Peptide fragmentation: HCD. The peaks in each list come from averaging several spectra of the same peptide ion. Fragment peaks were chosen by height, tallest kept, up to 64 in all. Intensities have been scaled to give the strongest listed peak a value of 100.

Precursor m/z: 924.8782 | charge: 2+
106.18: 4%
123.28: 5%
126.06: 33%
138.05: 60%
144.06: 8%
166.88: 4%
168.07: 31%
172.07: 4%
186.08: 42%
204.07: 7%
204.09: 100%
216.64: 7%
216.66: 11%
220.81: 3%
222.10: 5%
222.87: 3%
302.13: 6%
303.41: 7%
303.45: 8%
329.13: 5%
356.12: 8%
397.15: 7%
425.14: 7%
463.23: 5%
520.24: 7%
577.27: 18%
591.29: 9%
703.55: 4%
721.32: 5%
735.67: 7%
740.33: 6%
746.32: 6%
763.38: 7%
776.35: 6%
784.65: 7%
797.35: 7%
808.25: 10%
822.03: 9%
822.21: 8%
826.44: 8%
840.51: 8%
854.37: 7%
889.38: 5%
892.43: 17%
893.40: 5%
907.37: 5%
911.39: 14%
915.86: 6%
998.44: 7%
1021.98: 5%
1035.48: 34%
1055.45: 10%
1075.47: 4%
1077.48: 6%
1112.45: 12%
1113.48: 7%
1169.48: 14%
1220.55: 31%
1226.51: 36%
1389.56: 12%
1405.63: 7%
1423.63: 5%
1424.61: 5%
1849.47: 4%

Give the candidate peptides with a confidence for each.
NYGGGSGSGGGSGGGYGGGSGSR, 98%

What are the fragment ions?
- 463.23: y5
- 520.24: y6
- 577.27: y7
- 740.33: y8
- 797.35: y9
- 854.37: y10
- 893.40: y11-H2O
- 911.39: y11
- 915.86: p-H2O²⁺
- 998.44: y12
- 1055.45: y13
- 1169.48: y15

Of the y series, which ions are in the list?
y5, y6, y7, y8, y9, y10, y11, y12, y13 and y15.

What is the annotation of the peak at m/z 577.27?
For m/z 577.27, the assignment is y7: the last 7 residues (GGGSGSR), charge 1+.